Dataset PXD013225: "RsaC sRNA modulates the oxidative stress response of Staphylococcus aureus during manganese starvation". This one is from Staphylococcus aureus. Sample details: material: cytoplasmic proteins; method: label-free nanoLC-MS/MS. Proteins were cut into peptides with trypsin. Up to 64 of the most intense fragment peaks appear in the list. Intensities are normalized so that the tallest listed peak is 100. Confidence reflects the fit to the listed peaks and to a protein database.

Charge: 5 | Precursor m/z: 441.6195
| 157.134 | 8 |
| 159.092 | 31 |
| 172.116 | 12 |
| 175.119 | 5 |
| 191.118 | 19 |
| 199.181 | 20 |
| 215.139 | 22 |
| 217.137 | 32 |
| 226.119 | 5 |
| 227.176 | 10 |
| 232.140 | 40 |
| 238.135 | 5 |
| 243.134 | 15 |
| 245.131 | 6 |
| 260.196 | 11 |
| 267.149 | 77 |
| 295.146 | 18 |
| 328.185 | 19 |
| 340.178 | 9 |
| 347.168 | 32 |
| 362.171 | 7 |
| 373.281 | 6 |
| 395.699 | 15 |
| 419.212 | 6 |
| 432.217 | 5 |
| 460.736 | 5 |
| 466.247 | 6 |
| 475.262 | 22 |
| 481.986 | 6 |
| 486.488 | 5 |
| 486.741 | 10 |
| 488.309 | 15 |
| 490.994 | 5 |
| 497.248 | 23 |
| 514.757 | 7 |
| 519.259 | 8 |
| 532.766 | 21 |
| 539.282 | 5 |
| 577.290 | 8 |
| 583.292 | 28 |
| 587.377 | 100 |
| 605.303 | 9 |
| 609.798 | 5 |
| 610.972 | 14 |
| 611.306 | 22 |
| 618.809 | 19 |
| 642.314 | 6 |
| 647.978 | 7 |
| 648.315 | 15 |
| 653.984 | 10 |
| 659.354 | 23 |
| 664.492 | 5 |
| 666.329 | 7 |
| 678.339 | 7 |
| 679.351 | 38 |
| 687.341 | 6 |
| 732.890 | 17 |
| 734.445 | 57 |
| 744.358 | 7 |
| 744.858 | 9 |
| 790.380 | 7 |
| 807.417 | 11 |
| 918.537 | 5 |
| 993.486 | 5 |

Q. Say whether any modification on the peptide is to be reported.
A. Yep: deamidation on N17.

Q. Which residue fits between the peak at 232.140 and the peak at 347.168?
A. The distance between the peaks is 115.028, which fits the residue mass of asparagine (N) with deamidation, 115.027.

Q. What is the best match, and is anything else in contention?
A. MLETNKNHATAWQGFKN[+0.9840]GR
Certainty: 99%
Alternatives: n/a

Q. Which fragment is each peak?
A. y4 3+ at 159.09, y1 at 175.12, internal-LE-CO at 215.14, a2 at 217.14, y2 at 232.14, y4 2+ at 238.14, internal-LE at 243.13, b2 at 245.13, y6 2+ at 340.18, y3 at 347.17, y7-NH3 2+ at 395.70, y4 at 475.26, y8 2+ at 497.25, y9 2+ at 532.77, y14 3+ at 539.28, y15 3+ at 577.29, y10 2+ at 583.29, y5-NH3 at 605.30, y11-H2O 2+ at 609.80, y16 3+ at 610.97, y16 3+ isotope at 611.31, y11 2+ at 618.81, y17 3+ at 653.98, y12-H2O 2+ at 678.34, y6 at 679.35, y12 2+ at 687.34, y13 2+ at 744.36, y13 2+ isotope at 744.86, y7-NH3 at 790.38, y7 at 807.42, y8 at 993.49

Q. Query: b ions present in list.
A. b2.

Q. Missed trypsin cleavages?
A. The number of missed sites is 2: after K6 and K16.